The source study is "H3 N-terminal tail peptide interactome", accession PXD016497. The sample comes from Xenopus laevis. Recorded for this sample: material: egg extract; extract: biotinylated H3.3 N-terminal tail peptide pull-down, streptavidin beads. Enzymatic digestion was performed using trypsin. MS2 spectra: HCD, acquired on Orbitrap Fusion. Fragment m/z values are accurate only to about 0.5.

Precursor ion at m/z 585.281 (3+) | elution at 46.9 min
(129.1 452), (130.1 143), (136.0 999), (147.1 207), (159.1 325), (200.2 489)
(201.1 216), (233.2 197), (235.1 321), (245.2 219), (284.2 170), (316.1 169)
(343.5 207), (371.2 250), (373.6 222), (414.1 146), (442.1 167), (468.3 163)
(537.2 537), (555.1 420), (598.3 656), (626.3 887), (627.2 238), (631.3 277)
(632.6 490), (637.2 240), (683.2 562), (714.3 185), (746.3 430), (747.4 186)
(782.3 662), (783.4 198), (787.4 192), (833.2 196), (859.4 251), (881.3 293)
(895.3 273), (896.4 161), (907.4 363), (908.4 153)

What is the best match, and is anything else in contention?
KEEEDTYLDLFSHK (secure, 99%)

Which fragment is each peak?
[(129.1, "y1-H2O+"), (136.0, "Imm-Y"), (147.1, "y1+"), (284.2, "y2+"), (316.1, "b5++ or y5++"), (371.2, "y3+"), (373.6, "y6++"), (631.3, "y5+"), (714.3, "b6-H2O+"), (746.3, "y6+"), (747.4, "y6+ 13C"), (859.4, "y7+"), (895.3, "b7+"), (896.4, "b7+ 13C")]

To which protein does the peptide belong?
KH domain-containing, RNA-binding, signal transduction-associated protein 1 (XELAEV_18015216mg, A0A974HVR4), residues 44 to 57; number of other genes with the same peptide: 1.

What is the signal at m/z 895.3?
The annotation at m/z 895.3 is b7+, which stands for the first 7 residues (KEEEDTY), charge 1+.

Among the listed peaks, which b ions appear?
b7.

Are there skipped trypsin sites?
The peptide has 1, after K1.